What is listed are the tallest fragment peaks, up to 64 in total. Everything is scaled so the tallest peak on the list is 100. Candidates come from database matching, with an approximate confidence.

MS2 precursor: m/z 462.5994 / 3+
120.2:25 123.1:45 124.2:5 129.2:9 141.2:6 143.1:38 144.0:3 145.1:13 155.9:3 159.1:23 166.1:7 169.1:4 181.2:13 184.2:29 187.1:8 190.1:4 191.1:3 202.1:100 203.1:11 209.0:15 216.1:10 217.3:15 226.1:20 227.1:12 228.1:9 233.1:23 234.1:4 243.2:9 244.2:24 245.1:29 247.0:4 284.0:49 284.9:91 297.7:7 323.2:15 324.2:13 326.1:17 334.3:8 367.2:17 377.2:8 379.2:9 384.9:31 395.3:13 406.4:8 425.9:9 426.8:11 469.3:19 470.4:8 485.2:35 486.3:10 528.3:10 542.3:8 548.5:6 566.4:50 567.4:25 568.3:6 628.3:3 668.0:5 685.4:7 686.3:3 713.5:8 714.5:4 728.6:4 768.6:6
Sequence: KDLLPSDMAVALL [medium]
Measured neutral mass: 1384.776 Da
Peak identities:
120.2 25 ?
123.1 45 ?
124.2 5 ?
129.2 9 ?
141.2 6 ?
143.1 38 ?
144.0 3 ?
145.1 13 ?
155.9 3 ?
159.1 23 ?
166.1 7 ?
169.1 4 ?
181.2 13 ?
184.2 29 ?
187.1 8 ?
190.1 4 ?
191.1 3 ?
202.1 100 ?
203.1 11 ?
209.0 15 ?
216.1 10 a2
217.3 15 ?
226.1 20 b2-H2O
227.1 12 ?
228.1 9 ?
233.1 23 ?
234.1 4 ?
243.2 9 ?
244.2 24 b2
245.1 29 y2
247.0 4 ?
284.0 49 b5^2+
284.9 91 ?
297.7 7 ?
323.2 15 ?
324.2 13 ?
326.1 17 ?
334.3 8 ?
367.2 17 ?
377.2 8 ?
379.2 9 ?
384.9 31 b7^2+
395.3 13 ?
406.4 8 ?
425.9 9 ?
426.8 11 ?
469.3 19 ?
470.4 8 ?
485.2 35 ?
486.3 10 ?
528.3 10 ?
542.3 8 ?
548.5 6 ?
566.4 50 ?
567.4 25 ?
568.3 6 ?
628.3 3 ?
668.0 5 ?
685.4 7 ?
686.3 3 ?
713.5 8 ?
714.5 4 ?
728.6 4 ?
768.6 6 ?

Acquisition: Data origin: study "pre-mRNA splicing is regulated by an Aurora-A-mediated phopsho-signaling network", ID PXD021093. Sample source (organism): Homo sapiens. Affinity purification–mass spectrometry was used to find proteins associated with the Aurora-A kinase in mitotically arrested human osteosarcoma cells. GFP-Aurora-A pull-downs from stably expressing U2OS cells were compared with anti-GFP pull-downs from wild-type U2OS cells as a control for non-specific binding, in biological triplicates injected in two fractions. Digestion of the proteins employed trypsin. The spectra were recorded on Orbitrap Fusion. Fragment masses are of low resolution, good to about 0.5 m/z.